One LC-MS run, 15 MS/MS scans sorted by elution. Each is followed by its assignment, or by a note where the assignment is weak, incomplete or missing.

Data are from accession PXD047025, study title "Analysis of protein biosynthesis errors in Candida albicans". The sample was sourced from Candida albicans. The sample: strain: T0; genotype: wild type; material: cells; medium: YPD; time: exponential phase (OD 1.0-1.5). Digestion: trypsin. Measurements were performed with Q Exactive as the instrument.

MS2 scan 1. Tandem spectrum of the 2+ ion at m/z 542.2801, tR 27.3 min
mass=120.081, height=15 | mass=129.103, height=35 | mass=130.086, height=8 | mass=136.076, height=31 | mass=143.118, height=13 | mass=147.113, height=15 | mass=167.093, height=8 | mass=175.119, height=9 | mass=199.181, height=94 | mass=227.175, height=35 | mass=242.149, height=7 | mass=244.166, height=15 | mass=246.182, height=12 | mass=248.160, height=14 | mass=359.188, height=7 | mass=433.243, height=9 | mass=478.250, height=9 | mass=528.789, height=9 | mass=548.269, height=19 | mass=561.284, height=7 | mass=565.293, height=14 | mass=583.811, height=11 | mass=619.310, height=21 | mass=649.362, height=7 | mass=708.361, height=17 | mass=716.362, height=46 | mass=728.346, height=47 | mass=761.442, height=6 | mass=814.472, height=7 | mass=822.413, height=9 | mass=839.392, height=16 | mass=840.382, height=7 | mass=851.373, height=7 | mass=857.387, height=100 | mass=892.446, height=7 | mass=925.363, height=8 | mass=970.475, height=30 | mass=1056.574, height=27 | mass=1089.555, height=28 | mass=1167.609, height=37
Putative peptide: LLEYSTETK (0.99)
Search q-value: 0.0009
Fragment annotation:
mz,ion
129.103,y(1)-H2O+
130.086,y(1)-NH3+
136.076,immonium Y
147.113,y(1)+
199.181,a(2)+
227.175,b(2)+
248.160,y(2)+
359.188,y(3)-H2O+
478.250,y(4)+
728.346,y(6)+
857.387,y(7)+
970.475,y(8)+

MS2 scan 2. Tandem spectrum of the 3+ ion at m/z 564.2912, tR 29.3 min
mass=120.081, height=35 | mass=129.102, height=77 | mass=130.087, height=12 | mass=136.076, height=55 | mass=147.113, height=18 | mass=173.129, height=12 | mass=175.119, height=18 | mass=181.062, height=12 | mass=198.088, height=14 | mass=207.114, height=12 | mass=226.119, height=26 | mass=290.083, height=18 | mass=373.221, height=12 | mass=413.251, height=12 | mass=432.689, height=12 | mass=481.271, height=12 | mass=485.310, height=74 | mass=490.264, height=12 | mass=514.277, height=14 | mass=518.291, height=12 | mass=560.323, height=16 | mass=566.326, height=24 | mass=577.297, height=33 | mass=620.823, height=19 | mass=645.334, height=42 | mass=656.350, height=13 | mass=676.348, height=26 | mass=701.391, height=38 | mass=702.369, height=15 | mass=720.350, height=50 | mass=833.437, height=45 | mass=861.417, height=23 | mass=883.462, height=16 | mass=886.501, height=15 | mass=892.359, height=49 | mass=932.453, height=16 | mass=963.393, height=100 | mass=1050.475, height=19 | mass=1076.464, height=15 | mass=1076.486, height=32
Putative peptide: ANKVFAQAC(cam)SEPQLK (0.99)
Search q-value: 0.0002
Fragment annotation:
mz,ion
120.081,immonium F
129.102,y(1)-H2O+
130.087,y(1)-NH3+
147.113,y(1)+
413.251,b(4)+
485.310,y(4)+
560.323,b(5)+
701.391,y(6)+
861.417,y(7)+
932.453,y(8)+

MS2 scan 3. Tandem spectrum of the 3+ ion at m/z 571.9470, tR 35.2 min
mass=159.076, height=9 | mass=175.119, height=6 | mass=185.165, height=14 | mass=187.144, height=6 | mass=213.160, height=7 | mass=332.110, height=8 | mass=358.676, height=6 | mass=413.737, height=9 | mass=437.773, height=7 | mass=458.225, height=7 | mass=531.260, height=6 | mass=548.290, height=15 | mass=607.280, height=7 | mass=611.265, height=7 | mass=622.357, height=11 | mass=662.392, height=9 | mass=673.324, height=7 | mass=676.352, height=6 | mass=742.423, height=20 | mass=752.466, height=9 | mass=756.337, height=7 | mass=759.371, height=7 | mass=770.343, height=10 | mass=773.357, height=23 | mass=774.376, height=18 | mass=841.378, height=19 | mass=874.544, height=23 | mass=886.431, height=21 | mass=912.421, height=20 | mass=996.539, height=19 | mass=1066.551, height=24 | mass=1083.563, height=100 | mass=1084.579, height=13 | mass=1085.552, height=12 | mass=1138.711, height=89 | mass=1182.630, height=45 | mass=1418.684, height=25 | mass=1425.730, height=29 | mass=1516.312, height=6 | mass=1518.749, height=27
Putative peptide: VNKGQQFAAYEEMAK (0.90)
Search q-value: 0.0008
Fragment annotation:
mz,ion
607.280,y(5)+
770.343,y(6)+
841.378,y(7)+
912.421,y(8)+

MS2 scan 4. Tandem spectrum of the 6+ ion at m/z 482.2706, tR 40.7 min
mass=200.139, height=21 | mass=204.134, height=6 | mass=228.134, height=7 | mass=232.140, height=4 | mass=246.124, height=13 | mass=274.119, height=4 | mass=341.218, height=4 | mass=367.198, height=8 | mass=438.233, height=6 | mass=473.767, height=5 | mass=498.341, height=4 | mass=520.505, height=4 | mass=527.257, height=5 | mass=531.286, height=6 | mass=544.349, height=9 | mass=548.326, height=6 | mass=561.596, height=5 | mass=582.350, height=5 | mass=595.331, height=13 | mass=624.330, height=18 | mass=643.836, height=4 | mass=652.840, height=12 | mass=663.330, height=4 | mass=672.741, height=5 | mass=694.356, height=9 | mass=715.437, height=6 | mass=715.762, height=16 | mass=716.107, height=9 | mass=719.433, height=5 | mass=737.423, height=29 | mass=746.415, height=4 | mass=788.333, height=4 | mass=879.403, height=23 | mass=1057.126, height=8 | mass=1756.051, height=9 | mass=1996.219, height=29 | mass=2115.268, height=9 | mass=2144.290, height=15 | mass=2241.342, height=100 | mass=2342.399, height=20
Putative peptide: SWGTDTPFKLYRPLRKPVGSTRPTK (0.90)
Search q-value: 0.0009
Fragment annotation:
mz,ion
246.124,a(2)+
274.119,b(2)+
715.437,y(18)+++
746.415,y(7)+
1756.051,y(15)+
2144.290,y(18)+
2241.342,y(19)+
2342.399,y(20)+

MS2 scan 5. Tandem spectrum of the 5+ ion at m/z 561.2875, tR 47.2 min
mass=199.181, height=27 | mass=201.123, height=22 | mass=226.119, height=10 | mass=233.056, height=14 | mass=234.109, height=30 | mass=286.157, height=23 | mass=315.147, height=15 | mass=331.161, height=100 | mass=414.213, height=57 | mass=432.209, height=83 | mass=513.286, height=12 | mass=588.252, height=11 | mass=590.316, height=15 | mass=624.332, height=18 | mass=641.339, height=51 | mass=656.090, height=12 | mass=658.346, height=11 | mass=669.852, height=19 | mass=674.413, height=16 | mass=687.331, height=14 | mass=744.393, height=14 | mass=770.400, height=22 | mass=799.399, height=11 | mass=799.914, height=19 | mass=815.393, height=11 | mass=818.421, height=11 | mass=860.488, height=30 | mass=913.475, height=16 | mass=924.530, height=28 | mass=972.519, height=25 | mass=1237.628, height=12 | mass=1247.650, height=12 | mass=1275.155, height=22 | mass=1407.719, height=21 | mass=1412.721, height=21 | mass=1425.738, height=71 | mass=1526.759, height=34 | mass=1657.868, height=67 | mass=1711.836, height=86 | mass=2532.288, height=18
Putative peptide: AAADAGKTEDKSPEAITADLEKASLGDK (0.60)
Fragment annotation:
mz,ion
590.316,y(6)+
624.332,y(12)++
815.393,b(9)+
1237.628,y(24)++
1247.650,y(12)+
1657.868,y(16)+

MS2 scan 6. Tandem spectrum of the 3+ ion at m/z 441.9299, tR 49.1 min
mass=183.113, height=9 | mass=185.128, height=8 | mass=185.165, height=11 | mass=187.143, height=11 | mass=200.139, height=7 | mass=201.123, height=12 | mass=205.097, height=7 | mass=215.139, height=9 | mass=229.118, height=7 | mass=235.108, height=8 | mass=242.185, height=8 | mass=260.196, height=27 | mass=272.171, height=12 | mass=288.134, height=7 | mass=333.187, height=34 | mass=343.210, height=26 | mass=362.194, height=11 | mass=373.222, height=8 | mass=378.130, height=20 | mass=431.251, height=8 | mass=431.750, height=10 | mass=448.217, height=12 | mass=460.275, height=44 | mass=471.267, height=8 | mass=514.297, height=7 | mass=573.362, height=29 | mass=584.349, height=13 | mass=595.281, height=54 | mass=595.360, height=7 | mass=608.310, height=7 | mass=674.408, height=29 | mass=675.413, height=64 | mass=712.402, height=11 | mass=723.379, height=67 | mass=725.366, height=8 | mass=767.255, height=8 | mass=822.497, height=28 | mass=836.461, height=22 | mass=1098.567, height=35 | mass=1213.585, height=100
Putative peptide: ALNITVQLQPAR (0.90)
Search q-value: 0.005
Fragment annotation:
mz,ion
185.128,b(2)+
343.210,y(3)+
471.267,y(4)+
584.349,y(5)+
712.402,y(6)+

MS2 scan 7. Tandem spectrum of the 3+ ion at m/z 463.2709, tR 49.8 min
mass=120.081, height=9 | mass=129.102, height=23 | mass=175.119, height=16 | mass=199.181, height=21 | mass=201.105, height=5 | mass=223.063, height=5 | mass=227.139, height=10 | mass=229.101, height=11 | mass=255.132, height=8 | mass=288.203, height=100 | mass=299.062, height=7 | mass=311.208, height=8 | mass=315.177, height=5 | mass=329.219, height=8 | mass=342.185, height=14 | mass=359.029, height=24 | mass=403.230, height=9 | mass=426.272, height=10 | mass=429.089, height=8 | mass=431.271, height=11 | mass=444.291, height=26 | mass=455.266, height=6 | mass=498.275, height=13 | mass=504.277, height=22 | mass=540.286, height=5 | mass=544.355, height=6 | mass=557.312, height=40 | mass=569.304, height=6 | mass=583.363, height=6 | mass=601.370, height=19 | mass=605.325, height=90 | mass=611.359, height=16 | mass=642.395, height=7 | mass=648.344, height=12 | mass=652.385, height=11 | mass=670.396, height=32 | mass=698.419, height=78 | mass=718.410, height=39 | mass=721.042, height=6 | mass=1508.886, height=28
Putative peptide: SKLPMIITTDLR (0.99)
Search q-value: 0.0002
Fragment annotation:
mz,ion
175.119,y(1)+
201.105,int. PM-CO
229.101,int. PM
288.203,y(2)+
311.208,b(3)-H2O+
329.219,b(3)+
342.185,int. LPM
403.230,y(3)+
426.272,b(4)+
455.266,int. LPMI
504.277,y(4)+
540.286,b(5)-NH3+
557.312,b(5)+
605.325,y(5)+
652.385,b(6)-H2O+
670.396,b(6)+
718.410,y(6)+

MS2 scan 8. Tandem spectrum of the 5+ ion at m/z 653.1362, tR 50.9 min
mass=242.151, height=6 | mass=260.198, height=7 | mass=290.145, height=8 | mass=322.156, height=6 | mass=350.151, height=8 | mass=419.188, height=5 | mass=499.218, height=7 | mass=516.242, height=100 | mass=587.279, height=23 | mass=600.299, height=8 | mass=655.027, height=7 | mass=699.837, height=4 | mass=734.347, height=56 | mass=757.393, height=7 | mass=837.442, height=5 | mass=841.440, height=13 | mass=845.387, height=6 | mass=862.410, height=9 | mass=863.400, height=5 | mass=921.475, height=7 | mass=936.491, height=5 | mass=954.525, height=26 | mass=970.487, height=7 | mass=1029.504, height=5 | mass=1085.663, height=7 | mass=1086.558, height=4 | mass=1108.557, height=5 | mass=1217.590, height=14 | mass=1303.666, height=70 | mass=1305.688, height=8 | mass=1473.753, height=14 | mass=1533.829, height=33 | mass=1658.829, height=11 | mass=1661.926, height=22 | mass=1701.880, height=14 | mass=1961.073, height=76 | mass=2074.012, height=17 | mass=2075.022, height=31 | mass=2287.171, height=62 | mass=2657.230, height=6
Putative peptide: LVTSLQAHGIHNEEKNVSITDIQFAPEDR (0.90)
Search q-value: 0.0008
Fragment annotation:
mz,ion
290.145,y(2)+
419.188,y(3)+
499.218,y(4)-NH3+
516.242,y(4)+
587.279,y(5)+
734.347,y(6)+
845.387,y(7)-NH3+
862.410,y(7)+
2287.171,b(21)+

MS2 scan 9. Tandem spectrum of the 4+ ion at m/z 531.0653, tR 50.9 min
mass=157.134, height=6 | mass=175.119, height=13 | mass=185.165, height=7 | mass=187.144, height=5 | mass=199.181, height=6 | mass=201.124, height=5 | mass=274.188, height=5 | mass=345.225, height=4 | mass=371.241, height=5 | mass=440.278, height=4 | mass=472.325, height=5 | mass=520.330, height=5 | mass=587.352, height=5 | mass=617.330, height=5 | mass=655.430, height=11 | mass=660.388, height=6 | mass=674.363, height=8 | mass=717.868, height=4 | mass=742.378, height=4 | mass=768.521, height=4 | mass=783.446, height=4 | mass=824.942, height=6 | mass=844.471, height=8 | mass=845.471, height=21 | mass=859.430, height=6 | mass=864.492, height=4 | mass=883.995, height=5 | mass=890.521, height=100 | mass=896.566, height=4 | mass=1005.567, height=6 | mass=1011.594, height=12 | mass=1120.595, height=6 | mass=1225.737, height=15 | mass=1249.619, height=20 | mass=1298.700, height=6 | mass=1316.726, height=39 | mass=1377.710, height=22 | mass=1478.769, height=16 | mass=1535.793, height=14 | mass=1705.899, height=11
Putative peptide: ILKNGGEAITLDQLALRAPK (0.90)
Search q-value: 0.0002
Fragment annotation:
mz,ion
199.181,a(2)+
440.278,y(8)-NH3++
655.430,y(6)+
768.521,y(7)+
783.446,b(8)+
883.995,y(17)++
896.566,y(8)+
1011.594,y(9)+
1225.737,y(11)+

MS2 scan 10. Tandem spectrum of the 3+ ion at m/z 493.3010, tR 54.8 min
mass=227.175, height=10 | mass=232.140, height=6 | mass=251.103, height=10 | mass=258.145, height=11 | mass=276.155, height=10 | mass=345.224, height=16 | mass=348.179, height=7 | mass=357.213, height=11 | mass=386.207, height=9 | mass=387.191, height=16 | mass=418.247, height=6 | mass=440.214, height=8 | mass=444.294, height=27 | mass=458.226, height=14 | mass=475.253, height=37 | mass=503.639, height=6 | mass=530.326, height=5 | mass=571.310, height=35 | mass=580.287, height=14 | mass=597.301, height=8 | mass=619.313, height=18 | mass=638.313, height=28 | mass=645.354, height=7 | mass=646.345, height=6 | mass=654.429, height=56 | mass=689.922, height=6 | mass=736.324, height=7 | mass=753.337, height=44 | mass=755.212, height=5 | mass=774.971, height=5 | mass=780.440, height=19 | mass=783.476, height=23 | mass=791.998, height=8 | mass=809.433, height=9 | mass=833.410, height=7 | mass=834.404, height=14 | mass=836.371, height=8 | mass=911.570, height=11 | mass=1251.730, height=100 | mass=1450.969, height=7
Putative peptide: LIPGWKEPIVIGR (0.99)
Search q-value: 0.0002
Fragment annotation:
mz,ion
227.175,b(2)+
232.140,y(2)+
345.224,y(3)+
444.294,y(4)+
654.429,y(6)+
783.476,y(7)+
911.570,y(8)+
1251.730,y(11)+

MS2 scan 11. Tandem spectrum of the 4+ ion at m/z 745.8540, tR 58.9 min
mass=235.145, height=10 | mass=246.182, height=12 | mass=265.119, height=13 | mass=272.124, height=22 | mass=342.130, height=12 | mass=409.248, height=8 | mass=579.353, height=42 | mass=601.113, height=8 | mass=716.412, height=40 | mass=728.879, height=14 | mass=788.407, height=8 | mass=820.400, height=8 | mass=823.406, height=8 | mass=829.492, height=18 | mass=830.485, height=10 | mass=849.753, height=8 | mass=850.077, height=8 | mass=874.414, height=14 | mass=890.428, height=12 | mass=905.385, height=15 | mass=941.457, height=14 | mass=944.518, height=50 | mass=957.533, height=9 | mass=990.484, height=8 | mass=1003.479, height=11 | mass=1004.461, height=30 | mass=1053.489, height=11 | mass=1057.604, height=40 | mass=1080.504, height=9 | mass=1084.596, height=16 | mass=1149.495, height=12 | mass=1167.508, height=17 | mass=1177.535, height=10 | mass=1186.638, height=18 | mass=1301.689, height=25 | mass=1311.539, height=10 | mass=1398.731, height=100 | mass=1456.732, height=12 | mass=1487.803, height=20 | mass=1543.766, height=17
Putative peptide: AAEYVFRENNEDSGPDEIDLHGLYVK (0.90)
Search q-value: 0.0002
Fragment annotation:
mz,ion
246.182,y(2)+
272.124,b(3)+
342.130,int. PDE
409.248,y(3)+
579.353,y(5)+
716.412,y(6)+
820.400,b(7)-NH3+
829.492,y(7)+
944.518,y(8)+
1057.604,y(9)+
1080.504,b(9)+
1177.535,b(10)-NH3+
1186.638,y(10)+
1301.689,y(11)+
1398.731,y(12)+

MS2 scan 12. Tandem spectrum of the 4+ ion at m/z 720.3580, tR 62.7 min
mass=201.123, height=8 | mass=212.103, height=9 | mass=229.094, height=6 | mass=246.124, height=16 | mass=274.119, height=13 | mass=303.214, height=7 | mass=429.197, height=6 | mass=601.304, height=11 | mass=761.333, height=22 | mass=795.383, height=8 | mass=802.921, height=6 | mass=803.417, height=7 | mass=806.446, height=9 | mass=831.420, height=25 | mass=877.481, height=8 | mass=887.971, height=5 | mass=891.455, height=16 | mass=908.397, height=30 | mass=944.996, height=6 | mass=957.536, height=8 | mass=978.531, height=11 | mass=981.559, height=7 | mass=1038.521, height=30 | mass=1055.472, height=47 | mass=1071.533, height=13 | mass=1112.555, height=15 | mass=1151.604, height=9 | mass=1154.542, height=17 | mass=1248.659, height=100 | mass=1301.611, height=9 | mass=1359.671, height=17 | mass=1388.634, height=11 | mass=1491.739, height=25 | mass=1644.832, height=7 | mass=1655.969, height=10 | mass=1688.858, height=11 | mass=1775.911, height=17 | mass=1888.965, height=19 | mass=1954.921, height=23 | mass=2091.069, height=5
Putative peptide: SWPTTESTVDLGLNEPIFSDEKEKR (0.90)
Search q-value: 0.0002
Fragment annotation:
mz,ion
246.124,a(2)+
274.119,b(2)+
303.214,y(2)+
429.197,int. PTTE
802.921,y(13)++
803.417,y(13)++ isotope
887.971,y(15)++
891.455,y(7)+
1038.521,y(8)+
1151.604,y(9)+
1248.659,y(10)+
1491.739,y(12)+
1644.832,y(14)-NH3+
Likely co-fragmented peptide: ISPNLNQSFVFFC(cam)SHTTR, charge 3, m/z 719.02; its peaks: b(2)+ 201.123, y(5)+ 601.304, y(6)+ 761.333, y(8)+ 1055.472, y(9)+ 1154.542, y(10)+ 1301.611, y(11)+ 1388.634, y(16)+ 1954.921

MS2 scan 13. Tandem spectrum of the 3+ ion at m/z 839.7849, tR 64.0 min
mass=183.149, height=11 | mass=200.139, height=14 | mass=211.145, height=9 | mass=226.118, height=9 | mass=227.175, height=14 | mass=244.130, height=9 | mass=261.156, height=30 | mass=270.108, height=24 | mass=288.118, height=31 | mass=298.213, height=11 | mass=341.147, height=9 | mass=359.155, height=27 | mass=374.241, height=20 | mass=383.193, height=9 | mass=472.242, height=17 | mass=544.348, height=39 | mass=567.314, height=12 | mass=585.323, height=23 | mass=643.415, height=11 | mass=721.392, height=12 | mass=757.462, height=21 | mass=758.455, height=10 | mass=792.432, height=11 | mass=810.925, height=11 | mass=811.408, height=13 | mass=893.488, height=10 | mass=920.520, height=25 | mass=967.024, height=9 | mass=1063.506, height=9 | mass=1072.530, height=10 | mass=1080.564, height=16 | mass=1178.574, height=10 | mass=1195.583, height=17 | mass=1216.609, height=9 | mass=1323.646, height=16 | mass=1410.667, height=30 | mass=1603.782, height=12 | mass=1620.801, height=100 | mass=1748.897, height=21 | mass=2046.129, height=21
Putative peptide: ASEALLLAKPISGADC(cam)YNVGLINK (0.99)
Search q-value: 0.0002
Fragment annotation:
mz,ion
183.149,int. PI-CO
200.139,int. AK
211.145,int. PI
227.175,int. LL
244.130,y(2)-NH3+
261.156,y(2)+
270.108,b(3)-H2O+
288.118,b(3)+
298.213,int. ALL
341.147,b(4)-H2O+
359.155,b(4)+
374.241,y(3)+
472.242,b(5)+
544.348,y(5)+
567.314,b(6)-H2O+
585.323,b(6)+
643.415,y(6)+
757.462,y(7)+
920.520,y(8)+
967.024,y(18)++
1063.506,y(9)-NH3+
1080.564,y(9)+
1178.574,y(10)-NH3+
1195.583,y(10)+
1323.646,y(12)+
1410.667,y(13)+
1603.782,y(15)-NH3+
1620.801,y(15)+
1748.897,y(16)+
2046.129,y(19)+

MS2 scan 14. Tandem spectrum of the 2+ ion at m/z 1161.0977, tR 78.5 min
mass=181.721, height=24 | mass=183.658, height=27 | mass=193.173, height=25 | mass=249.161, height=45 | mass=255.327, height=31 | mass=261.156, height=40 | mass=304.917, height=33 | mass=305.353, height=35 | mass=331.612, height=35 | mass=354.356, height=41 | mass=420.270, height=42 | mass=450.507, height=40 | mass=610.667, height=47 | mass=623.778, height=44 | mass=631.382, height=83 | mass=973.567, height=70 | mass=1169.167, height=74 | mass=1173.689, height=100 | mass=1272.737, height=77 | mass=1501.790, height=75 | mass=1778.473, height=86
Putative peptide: YLQDGDEVEVSITQIGTLVNK (0.90)
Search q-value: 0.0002
Fragment annotation:
mz,ion
249.161,a(2)+
261.156,y(2)+
631.382,y(6)+
973.567,y(9)+
1173.689,y(11)+
1272.737,y(12)+

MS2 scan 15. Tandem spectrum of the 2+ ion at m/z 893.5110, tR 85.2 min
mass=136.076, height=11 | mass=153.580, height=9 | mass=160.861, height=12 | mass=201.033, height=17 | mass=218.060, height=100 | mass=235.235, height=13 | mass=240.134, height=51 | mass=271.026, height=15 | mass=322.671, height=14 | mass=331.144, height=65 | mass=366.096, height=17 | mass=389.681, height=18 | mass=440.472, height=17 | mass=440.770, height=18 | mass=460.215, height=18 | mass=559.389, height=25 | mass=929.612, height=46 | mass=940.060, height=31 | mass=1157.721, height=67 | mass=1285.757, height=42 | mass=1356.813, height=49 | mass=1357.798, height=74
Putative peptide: GC(cam)IVAQDLSVLALSIVK (0.90)
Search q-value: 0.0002
Fragment annotation:
mz,ion
218.060,b(2)+
331.144,b(3)+
559.389,y(5)+
929.612,y(9)+
1157.721,y(11)+
1285.757,y(12)+
1356.813,y(13)+